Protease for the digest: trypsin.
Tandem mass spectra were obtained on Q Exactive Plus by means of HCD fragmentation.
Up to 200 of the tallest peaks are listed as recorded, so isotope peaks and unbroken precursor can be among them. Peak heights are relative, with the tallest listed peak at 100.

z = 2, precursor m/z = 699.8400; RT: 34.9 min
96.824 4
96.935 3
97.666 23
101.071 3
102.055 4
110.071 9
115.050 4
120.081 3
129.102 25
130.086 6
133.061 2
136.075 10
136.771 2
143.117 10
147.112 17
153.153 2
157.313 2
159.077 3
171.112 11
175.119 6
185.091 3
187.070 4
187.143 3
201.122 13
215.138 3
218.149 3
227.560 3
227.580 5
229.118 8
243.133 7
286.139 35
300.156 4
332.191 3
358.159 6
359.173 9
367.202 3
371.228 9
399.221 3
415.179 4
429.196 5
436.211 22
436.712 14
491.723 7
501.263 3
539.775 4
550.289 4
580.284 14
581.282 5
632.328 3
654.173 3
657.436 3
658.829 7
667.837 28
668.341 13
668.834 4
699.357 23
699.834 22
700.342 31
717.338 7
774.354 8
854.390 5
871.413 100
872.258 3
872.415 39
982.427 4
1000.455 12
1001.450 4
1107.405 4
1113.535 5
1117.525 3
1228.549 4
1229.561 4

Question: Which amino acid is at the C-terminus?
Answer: The residue is arginine (R).

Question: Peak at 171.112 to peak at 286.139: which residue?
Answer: A difference of 115.027 is observed; it matches aspartate (D), residue mass 115.027.

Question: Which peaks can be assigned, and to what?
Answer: 175.119 y1 +R, 580.284 y5, 717.338 y6 +H, 359.173 y6 2+, 774.354 y7 +G, 871.413 y8 +P, 436.211 y8 2+, 1000.455 y9 +E, 1113.535 y10 +L, 171.112 b2 +VA, 286.139 b3 +D, 399.221 b4 +L, 854.390 y8-NH3, 491.723 y9-H2O 2+, 143.117 a2, 371.228 a4, 699.834 precursor 2+, 159.077 int AD-CO, 187.070 int AD, 201.122 int DL-CO, 215.138 int LE-CO, 229.118 int DL, 243.133 int LE, 300.156 int ADL, 358.159 int DLE, 429.196 int ADLE, 102.055 imm E, 110.071 imm H, 136.075 imm Y, 436.712 y8 2+ iso1, 581.282 y5 iso1, 700.342 precursor 2+ iso1, 872.415 y8 iso1, 1001.450 y9 iso1

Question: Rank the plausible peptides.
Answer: VADLEPGHGYNAR
Certainty: confident
Also possible: n/a

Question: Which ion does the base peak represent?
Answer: m/z: 871.413 | Ion: y8 | Description: the last 8 residues (PGHGYNAR), charge 1+

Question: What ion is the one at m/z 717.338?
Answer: The signal at m/z 717.338 is annotated y6: the last 6 residues (HGYNAR), charge 1+.

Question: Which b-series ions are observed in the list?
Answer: b2, b3 and b4.

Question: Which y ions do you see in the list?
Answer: y1, y5, y6, y7, y8, y9 and y10.